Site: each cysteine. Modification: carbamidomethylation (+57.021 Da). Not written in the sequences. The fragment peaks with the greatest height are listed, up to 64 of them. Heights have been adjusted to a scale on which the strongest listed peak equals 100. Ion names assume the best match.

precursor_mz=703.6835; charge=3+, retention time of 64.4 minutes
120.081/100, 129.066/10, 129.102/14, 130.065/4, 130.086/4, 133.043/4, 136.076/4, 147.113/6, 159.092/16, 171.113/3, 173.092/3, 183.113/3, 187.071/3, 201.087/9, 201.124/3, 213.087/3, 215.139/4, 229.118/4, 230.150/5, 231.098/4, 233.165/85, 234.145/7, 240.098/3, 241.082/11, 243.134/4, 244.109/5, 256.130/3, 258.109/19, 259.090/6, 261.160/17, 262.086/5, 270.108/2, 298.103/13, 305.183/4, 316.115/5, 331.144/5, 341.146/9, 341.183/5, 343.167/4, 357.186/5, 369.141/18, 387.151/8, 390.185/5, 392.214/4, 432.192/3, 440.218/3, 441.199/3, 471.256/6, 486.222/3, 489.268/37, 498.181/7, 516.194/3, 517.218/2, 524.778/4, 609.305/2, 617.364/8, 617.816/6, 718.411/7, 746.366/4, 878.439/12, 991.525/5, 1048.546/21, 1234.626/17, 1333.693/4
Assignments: {"y_1": 147.11, "y_2": 234.15, "y_3": 305.18, "y_4": 392.21, "y_5": 489.27, "y_6": 617.36, "y_7": 718.41, "y_8": 878.44, "y_9": 991.53, "y_10": 1048.55, "y_10(2+)": 524.78, "y_11": 1234.63, "y_11(2+)": 617.82, "y_12": 1333.69, "b_2": 261.16, "y_1-H2O": 129.10, "y_1-NH3": 130.09, "y_5-H2O": 471.26, "y_11-NH3(2+)": 609.31, "a_2": 233.17, "internal GA": 129.07, "internal GL": 171.11, "internal AE-CO": 173.09, "internal EG": 187.07, "internal AE": 201.09, "internal EV-CO": 201.12, "internal IE-CO": 215.14, "internal EV": 229.12, "internal TK": 230.15, "internal EE-CO": 231.10, "internal EGA-H2O": 240.10, "internal EE-H2O": 241.08, "internal IE": 243.13, "internal WG": 244.11, "internal PSA": 256.13, "internal EGA": 258.11, "internal EE": 259.09, "internal CT": 262.09, "internal EEG-H2O": 298.10, "internal EEG": 316.12, "internal GLC": 331.14, "internal EEGA": 387.15, "internal GLCT": 432.19, "imm. F": 120.08, "imm. C(cam)": 133.04, "imm. W": 159.09}
Peptide matches:
#1 FIEEGAEVWGLCTKPSASK | secure, 99%
Chemical formula: C94H145N23O30S
Monoisotopic mass: 2108.0248 Da
Error: +1.8 ppm
Matched intensity: 86%
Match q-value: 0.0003
Protein's organism: Treponema denticola
Precursor neutral mass: 2108.029 Da

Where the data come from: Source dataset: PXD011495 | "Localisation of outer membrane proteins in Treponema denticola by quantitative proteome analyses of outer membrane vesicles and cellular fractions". Species sampled: Treponema denticola ATCC 35405. The sample: strain: ATCC 35405. The sample was digested using trypsin. Run on Q Exactive, fragmented with HCD.